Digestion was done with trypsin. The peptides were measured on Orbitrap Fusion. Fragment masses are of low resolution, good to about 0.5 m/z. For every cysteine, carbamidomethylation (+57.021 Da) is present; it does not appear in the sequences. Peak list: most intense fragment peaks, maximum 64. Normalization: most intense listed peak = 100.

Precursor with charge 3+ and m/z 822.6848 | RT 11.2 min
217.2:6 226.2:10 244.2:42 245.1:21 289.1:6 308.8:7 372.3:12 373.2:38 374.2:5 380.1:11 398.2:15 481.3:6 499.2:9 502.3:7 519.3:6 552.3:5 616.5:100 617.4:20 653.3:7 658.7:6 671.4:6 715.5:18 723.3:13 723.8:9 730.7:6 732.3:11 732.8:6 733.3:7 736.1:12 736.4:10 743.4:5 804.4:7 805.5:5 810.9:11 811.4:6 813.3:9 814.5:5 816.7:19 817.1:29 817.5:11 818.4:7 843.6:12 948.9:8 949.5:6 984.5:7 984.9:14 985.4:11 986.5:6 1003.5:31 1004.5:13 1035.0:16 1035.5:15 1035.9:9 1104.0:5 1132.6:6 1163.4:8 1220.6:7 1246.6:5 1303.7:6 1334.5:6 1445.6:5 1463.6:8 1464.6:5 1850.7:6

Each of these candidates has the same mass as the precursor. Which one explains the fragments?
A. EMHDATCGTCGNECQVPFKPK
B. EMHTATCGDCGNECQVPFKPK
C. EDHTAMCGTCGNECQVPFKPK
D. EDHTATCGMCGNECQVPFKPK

B - EMHTATCGDCGNECQVPFKPK.

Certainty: high, 99%
Annotated peaks: 226.2 = y2-H2O; 244.2 = y2; 308.8 = y5++; 372.3 = y3; 380.1 = b3-H2O; 398.2 = b3; 481.3 = b4-H2O; 499.2 = b4; 519.3 = y4; 552.3 = b5-H2O; 616.5 = y5; 617.4 = y5 isotope; 653.3 = b6-H2O; 658.7 = b12-H2O++; 671.4 = b6; 715.5 = y6; 723.3 = b13-H2O++ or y12-H2O++; 732.3 = b13++ or y12++; 813.3 = b7-H2O; 814.5 = b7-H2O isotope; 817.1 = prec-H2O+++; 843.6 = y7; 948.9 = y16++; 984.9 = y17++; 985.4 = b9-H2O; 986.5 = b9-H2O isotope; 1003.5 = y8; 1004.5 = y8 isotope; 1035.0 = y18++; 1132.6 = y9; 1163.4 = b10; 1220.6 = b11; 1246.6 = y10; 1303.7 = y11; 1334.5 = b12; 1445.6 = b13-H2O; 1463.6 = b13; 1464.6 = b13 isotope; 1850.7 = b16